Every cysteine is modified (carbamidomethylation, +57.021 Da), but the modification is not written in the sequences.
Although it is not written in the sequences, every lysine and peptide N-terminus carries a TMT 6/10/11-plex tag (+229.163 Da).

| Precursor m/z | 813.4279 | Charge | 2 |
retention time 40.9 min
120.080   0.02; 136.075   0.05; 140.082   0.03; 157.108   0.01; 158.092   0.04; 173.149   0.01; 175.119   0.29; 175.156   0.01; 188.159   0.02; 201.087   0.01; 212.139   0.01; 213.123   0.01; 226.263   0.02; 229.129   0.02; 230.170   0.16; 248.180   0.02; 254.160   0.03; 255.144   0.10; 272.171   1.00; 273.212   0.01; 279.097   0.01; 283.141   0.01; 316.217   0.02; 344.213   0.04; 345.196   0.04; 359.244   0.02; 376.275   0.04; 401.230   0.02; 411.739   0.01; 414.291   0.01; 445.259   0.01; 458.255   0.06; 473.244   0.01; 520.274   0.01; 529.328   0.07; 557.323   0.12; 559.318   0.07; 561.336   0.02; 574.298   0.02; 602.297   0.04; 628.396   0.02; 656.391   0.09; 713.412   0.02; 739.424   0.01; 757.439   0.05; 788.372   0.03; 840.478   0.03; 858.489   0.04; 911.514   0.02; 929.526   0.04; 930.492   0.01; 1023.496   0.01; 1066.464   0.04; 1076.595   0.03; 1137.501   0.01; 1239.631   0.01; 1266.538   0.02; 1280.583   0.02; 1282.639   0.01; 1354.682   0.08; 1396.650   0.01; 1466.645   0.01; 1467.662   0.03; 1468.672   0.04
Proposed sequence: NGGVVTTAFYDPR - 99%
Modified residues: only the fixed ones; Theoretical neutral mass: 1624.8412 Da; Intensity explained: 76%; Cleavages seen: 11 of 12; Protein: Large ribosomal subunit protein uL15m (MRPL15, Q9P015); Protein positions: 170-182
Fragment matches: 272.17 -> y2; 175.12 -> y1; 230.17 -> intact tag; 557.32 -> b4; 255.14 -> y2-17; 656.39 -> b5; 1354.68 -> b11; 529.33 -> a4; 458.26 -> b3; 757.44 -> b6; 136.08 -> Imm-Y; 858.49 -> b7; 158.09 -> y1-17; 929.53 -> b8; 344.21 -> b1; 254.16 -> y2-18; 1076.60 -> b9; 840.48 -> b7-18; 120.08 -> Imm-F; 628.40 -> a5; 401.23 -> b2; 911.51 -> b8-18; 316.22 -> a1; 157.11 -> y1-18; 279.10 -> internal YD; 1282.64 -> y12; 739.42 -> b6-18

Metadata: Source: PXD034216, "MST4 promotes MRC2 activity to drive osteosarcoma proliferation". This one is from Homo sapiens. Experimental condition: strain: SaOS-2; material: osteosarcoma cells; tmt mix: MST4 overexpression and empty vector control, three replicates each. The digest was prepared with trypsin. The mass spectrometer used was Orbitrap Fusion, with HCD as the fragmentation method.